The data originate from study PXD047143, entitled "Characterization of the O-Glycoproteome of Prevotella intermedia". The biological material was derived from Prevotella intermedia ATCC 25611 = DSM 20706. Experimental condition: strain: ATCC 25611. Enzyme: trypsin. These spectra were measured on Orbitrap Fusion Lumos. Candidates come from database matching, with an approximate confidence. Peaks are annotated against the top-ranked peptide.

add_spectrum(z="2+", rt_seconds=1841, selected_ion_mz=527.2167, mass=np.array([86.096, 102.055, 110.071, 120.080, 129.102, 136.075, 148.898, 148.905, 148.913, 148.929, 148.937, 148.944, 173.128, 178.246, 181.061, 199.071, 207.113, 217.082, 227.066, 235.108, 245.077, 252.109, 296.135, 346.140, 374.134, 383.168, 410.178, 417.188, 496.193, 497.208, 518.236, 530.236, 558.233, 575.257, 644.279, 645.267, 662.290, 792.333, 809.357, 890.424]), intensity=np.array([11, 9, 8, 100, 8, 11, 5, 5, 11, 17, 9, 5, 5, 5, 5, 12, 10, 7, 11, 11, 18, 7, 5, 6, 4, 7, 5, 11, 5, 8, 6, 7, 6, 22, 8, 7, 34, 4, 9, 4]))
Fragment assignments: 102.055 is a1+ | 110.071 is H immonium | 120.080 is F immonium | 207.113 is FS-CO internal | 217.082 is a2+ | 227.066 is b2-H2O+ | 235.108 is FS internal | 245.077 is b2+ | 252.109 is HN internal | 296.135 is GTH internal | 374.134 is b3-H2O+ | 383.168 is SGTH internal | 410.178 is GTHN internal | 417.188 is y3+ | 518.236 is y4+ | 558.233 is y5-NH3+ | 575.257 is y5+ | 644.279 is y6-H2O+ | 645.267 is y6-NH3+ | 662.290 is y6+ | 792.333 is y7-NH3+ | 809.357 is y7+
ID: EDFSGTHNF (prob. 0.99)
Mods: none; Elemental formula: C46H60N12O17; Monoisotopic mass: 1052.4199 Da; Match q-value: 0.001; Observed mass: 1052.419 Da; Specificity: one end was not made by the enzyme; Order not shown by the fragments: E1-D2, H7-F9